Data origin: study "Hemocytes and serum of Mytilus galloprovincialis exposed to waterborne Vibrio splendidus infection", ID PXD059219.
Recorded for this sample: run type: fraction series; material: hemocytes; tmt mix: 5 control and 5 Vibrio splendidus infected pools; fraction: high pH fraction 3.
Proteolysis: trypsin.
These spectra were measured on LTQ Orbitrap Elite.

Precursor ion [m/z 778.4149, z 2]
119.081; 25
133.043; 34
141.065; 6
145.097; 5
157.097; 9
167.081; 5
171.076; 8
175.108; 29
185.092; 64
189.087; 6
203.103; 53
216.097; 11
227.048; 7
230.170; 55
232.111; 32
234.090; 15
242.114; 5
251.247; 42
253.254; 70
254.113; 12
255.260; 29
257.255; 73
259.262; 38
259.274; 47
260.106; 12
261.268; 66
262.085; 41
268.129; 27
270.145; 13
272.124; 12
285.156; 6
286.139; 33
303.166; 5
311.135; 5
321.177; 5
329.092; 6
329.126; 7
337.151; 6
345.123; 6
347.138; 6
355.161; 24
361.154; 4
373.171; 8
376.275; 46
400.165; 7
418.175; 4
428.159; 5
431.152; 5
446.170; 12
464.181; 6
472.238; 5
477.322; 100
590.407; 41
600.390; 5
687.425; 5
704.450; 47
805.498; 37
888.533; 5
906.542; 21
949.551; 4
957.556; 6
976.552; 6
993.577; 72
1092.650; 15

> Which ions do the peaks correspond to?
[(376.275, "y1"), (477.322, "y2"), (590.407, "y3"), (704.450, "y4"), (805.498, "y5"), (906.542, "y6"), (993.577, "y7"), (1092.650, "y8"), (203.103, "b2"), (464.181, "b4"), (687.425, "y4-NH3"), (888.533, "y6-H2O"), (976.552, "y7-NH3"), (185.092, "b2-H2O"), (286.139, "b3-H2O"), (446.170, "b4-H2O"), (175.108, "a2"), (171.076, "int(ST-H2O)"), (189.087, "int(ST)"), (216.097, "int(TN)"), (232.111, "int(C(+57.02)V-CO)"), (234.090, "int(TC(+57.02)-CO)"), (260.106, "int(C(+57.02)V)"), (262.085, "int(TC(+57.02))"), (329.126, "int(C(+57.02)VS-H2O)"), (347.138, "int(C(+57.02)VS)"), (361.154, "int(TC(+57.02)V)"), (133.043, "C(cam) immonium"), (230.170, "cleaved tag")]

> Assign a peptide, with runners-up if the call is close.
TTTC(+57.02)VSTTNITK(+229.16)
Match probability: 99%

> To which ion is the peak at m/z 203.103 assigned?
m/z 203.103 is b2: the first 2 residues (TT), charge 1+.